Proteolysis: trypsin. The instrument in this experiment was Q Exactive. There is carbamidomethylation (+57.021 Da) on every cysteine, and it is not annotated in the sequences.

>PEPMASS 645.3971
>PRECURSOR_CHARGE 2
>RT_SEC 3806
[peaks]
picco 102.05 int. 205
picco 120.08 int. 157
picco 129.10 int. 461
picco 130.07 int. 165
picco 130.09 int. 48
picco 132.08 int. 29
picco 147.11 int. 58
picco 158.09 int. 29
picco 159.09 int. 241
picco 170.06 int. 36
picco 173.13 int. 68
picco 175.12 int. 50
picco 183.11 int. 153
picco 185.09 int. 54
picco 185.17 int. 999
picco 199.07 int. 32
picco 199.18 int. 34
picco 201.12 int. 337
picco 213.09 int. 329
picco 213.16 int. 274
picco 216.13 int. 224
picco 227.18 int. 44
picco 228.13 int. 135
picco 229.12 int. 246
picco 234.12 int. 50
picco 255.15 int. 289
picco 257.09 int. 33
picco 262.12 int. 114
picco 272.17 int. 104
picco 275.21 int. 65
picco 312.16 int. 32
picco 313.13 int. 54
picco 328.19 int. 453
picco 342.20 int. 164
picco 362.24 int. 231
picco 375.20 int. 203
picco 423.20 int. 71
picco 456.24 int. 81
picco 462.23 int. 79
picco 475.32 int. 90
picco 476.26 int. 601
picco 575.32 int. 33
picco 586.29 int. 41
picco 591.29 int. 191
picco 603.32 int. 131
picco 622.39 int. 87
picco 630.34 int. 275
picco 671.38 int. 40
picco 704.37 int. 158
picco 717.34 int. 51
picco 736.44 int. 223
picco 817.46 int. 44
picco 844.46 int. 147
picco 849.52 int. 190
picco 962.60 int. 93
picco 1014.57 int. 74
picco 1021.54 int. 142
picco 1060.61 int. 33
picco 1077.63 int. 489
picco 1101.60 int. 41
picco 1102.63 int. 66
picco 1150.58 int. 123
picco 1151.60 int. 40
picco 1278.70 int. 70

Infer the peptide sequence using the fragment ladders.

The neutral mass calculated from the precursor m/z 645.3971 and charge 2+ is 1288.780 Da.

Start at 19.018 (water plus a proton) and follow the y series from the C-terminus:
y1 147.11: +128.09 = K
y2 275.21: +128.10 = K
y3 362.24: +87.03 = S
y4 475.32: +113.08 = L/I
y5 622.39: +147.07 = F
y6 736.44: +114.05 = N
y7 849.52: +113.08 = L/I
y8 962.60: +113.08 = L/I
y9 1077.63: +115.03 = D
Subtracting the last y ion from MH+: 212.16 = possibly L/I + V (order not shown)

b ladder (N-terminus first), start = proton (1.007):
b2 213.16: +212.15 = possibly L/I + V (order not shown)
b3 328.19: +115.03 = D

What the steps support is <212.15>DLLNFLSKK; they leave the rest open. Leu and Ile weigh the same, so both are written L.

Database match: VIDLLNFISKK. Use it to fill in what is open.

VI weighs 212.152, for the gap of 212.15.
Its calculated mass is 1288.775 Da, and the precursor gives 1288.780.

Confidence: confident, 99%
Identified fragments: a2 (185.17); y9 (1077.63); y1-H2O (129.10); b3 (328.19); b2 (213.16); y3 (362.24); y6 (736.44); internal LNF (375.20); y7 (849.52); internal IDL (342.20); imm(F) (120.08); y8 (962.60); y4 (475.32); y5 (622.39); internal DLLN (456.24); internal NFIS (462.23); y2 (275.21); y1 (147.11); y1-NH3 (130.09); y9-NH3 (1060.61)
Probably mixed in: LSEPDIKEGFILDGFPR, charge 3, m/z 645.01; its peaks: y1 (175.12); b2 (201.12); y2 (272.17); y4 (476.26); y5 (591.29); y6 (704.37); y7 (817.46); y9 (1021.54); y10 (1150.58)